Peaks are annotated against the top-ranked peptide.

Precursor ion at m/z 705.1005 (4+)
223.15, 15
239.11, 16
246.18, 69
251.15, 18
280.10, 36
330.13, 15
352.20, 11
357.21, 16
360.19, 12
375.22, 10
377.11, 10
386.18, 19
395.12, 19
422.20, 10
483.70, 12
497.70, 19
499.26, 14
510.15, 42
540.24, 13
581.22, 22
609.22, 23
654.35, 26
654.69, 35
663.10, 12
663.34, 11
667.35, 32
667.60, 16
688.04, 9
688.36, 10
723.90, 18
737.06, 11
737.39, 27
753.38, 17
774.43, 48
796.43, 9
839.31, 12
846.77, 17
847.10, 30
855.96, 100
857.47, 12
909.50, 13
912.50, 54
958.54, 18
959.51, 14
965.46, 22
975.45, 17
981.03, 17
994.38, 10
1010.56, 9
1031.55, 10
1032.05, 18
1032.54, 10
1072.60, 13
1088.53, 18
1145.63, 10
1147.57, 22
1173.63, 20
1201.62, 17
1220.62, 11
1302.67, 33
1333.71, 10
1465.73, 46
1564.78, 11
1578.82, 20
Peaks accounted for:
246.18 y2
375.22 y3
753.38 y6
965.46 y8
1220.62 y10
1333.71 y11
667.35 y11^2
723.90 y12^2
774.43 y13^2
855.96 y14^2
912.50 y15^2
981.03 y16^2
654.35 y16^3
1031.55 y17^2
688.04 y17^3
737.06 y18^3
846.77 y21^3
280.10 b2
395.12 b3
510.15 b4
609.22 b5
497.70 b8^2
357.21 y3-H2O
377.11 b3-H2O
839.31 b7-H2O
581.22 a5
223.15 int(HL-CO)
239.11 int(TH)
251.15 int(HL)
330.13 int(DDV)
352.20 int(THL)
386.18 int(FTH)
654.69 y16^3 13C
737.39 y18^3 13C
847.10 y21^3 13C
1032.05 y17^2 13C
Shortlist:
1) C[+47.9847]KDDVFTHLYTLIVRPDNTYEVK (prob. 85%)
Mods: trioxidation on C1
Elemental formula: C125H193N31O41S
Calculated monoisotopic mass: 2816.3691 Da
Precursor error: +1.3 ppm
Share of listed intensity explained: 67%
Residues the ladder does not order: C1-K2, V14-R15, P16-D17, N18-Y20, V22-K23

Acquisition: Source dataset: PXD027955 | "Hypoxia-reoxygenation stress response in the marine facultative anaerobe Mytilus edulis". Sample source (organism): Mytilus edulis. Experimental condition: material: digestive gland mitochondria; extract: phosphoprotein enrichment; treatment: normoxic control. The proteins underwent trypsin digestion. MS instrument: Q Exactive.